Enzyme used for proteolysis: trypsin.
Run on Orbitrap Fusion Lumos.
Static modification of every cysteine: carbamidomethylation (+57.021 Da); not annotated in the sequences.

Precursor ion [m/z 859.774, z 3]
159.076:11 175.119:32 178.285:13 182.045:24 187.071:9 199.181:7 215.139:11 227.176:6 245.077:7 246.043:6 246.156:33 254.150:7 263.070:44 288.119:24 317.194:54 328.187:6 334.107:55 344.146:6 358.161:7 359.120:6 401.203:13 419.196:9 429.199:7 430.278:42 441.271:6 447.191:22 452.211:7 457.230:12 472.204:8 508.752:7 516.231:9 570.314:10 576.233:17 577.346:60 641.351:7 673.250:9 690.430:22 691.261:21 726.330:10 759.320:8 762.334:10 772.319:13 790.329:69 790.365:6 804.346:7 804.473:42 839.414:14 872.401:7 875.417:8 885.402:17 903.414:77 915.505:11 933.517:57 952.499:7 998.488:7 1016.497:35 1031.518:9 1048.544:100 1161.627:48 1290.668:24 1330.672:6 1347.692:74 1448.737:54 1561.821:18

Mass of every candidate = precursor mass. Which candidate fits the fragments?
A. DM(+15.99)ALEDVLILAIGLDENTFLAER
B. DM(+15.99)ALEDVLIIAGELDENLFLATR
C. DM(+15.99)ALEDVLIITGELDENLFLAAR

(C)
b and y ions matched to peaks: 11 for A, 11 for B and 22 for C.

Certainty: 99%
Ion assignments:
- int. TG, 159.08
- y1, 175.12
- int. GE, 187.07
- int. LI-CO, 199.18
- int. IT, 215.14
- int. LI, 227.18
- int. ED, 245.08
- y2, 246.16
- b2, 263.07
- int. TGE, 288.12
- y3, 317.19
- int. DVL, 328.19
- b3, 334.11
- int. EDV, 344.15
- int. LED, 358.16
- int. DEN, 359.12
- int. ITGE, 401.20
- a4, 419.20
- int. ALED, 429.20
- y4, 430.28
- int. DVLI, 441.27
- b4, 447.19
- int. LEDV, 457.23
- int. LDEN, 472.20
- b5, 576.23
- y5, 577.35
- b6-H2O, 673.25
- y6, 690.43
- b6, 691.26
- b7-CH4SO, 726.33
- a7, 762.33
- b7-H2O, 772.32
- b7, 790.33
- y7, 804.47
- b8-CH4SO, 839.41
- a8, 875.42
- b8-H2O, 885.40
- b8, 903.41
- y8-H2O, 915.51
- y8, 933.52
- b9-CH4SO, 952.50
- b9-H2O, 998.49
- b9, 1016.50
- y9-NH3, 1031.52
- y9, 1048.54
- y10, 1161.63
- y11, 1290.67
- y12-NH3, 1330.67
- y12, 1347.69
- y13, 1448.74
- y14, 1561.82